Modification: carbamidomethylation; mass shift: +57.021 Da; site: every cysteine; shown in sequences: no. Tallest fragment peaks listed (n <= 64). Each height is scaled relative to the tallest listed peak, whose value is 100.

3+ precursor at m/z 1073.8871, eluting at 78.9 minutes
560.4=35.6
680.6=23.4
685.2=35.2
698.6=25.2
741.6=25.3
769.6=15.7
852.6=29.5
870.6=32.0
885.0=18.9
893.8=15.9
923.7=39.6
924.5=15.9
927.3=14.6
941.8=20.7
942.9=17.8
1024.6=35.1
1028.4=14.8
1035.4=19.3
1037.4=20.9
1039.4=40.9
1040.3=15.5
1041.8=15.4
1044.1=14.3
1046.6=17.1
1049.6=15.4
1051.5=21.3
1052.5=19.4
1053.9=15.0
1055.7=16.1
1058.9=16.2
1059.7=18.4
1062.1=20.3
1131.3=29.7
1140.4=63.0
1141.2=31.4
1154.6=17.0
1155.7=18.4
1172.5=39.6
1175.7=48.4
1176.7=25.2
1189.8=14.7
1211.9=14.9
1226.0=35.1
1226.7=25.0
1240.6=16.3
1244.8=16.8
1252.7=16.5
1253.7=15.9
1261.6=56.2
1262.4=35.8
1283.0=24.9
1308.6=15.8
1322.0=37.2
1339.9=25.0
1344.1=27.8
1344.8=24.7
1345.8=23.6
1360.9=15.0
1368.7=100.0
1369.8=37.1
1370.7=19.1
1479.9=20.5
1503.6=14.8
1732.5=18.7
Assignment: EVTVLGVATAPTQVLSN(deam)GIPVSNFTYSPDNK - 0.80
Precursor neutral mass: 3218.639 Da
Fragment ions:
- y5, 560.4
- y12²⁺, 685.2
- b7, 698.6
- b8, 769.6
- b9-H2O, 852.6
- b9, 870.6
- b21²⁺, 1024.6
- y21²⁺, 1140.4
- y10-H2O, 1154.6
- y10, 1172.5
- y22²⁺, 1175.7
- b24-H2O²⁺, 1189.8
- y23²⁺, 1226.0
- y24-H2O²⁺, 1252.7
- y24²⁺, 1261.6
- b26-H2O²⁺, 1322.0
- y26²⁺, 1339.9
- y12, 1368.7
- y12+i, 1369.8
- b15, 1479.9

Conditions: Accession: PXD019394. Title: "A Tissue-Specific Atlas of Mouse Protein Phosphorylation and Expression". Biological source: Mus musculus. The peptides result from digestion with trypsin. Run on LTQ Orbitrap, fragmented with CID. Fragment masses are of low resolution, good to about 0.5 m/z.